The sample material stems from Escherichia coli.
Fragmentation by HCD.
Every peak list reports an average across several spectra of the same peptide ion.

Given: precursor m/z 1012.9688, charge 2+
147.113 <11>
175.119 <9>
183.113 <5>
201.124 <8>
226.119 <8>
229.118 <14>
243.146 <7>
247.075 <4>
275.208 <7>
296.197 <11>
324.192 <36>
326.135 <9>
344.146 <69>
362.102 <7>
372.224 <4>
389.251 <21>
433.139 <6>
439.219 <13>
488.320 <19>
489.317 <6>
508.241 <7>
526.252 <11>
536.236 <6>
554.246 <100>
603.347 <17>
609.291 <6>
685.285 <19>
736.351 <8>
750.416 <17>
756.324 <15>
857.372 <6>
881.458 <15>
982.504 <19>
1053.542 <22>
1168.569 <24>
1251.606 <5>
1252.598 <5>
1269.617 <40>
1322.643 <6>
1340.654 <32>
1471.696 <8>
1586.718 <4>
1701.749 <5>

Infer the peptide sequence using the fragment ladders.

The uncharged mass of the precursor at m/z 1012.9688 (2+) is 2023.923 Da.

Stepping through the y ions from the C-terminus, beginning from water plus a proton (19.018):
y1 147.113: +128.095 = K
y2 275.208: +128.095 = K
y3 389.251: +114.043 = N
y4 488.320: +99.069 = V
y5 603.347: +115.027 = D
y6 750.416: +147.069 = F
y7 881.458: +131.042 = M
y8 982.504: +101.046 = T
y9 1053.542: +71.038 = A
y10 1168.569: +115.027 = D
y11 1269.617: +101.048 = T
y12 1340.654: +71.037 = A
y13 1471.696: +131.042 = M
y14 1586.718: +115.022 = D
y15 1701.749: +115.031 = D
From the last y ion up to MH+: 323.18 = residues left unassigned

The b-ion series, read from the N-terminus, with a start of 1.007 (one proton):
b ion 324.192: +323.185 = residues left unassigned
b ion 439.219: +115.027 = D
b ion 554.246: +115.027 = D
b ion 685.285: +131.039 = M
b ion 756.324: +71.039 = A
b ion 857.372: +101.048 = T

Putting the steps together: [323.185]DDMATDATMFDVNKK. This is not a full sequence.

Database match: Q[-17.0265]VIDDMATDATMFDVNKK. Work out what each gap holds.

323.185 = Q[-17.0265]VI (calculated 323.185)
The peptide's calculated mass is 2023.923 Da.

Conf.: 0.99
Fragment matches:
147.11: y1
183.11: a2
201.12: ID-28 internal
229.12: ID internal
243.15: NK internal
247.08: DM internal
275.21: y2
296.20: a3
324.19: b3
344.15: IDD internal
362.10: DDM internal
372.22: y3-17
389.25: y3
433.14: DDMA internal
439.22: b4
488.32: y4
489.32: y4 M+1
526.25: a5
536.24: b5-18
554.25: b5
603.35: y5
685.29: b6
736.35: y13^2+
750.42: y6
756.32: b7
857.37: b8
881.46: y7
982.50: y8
1053.54: y9
1168.57: y10
1251.61: y11-18
1252.60: y11-17
1269.62: y11
1322.64: y12-18
1340.65: y12
1471.70: y13
1586.72: y14
1701.75: y15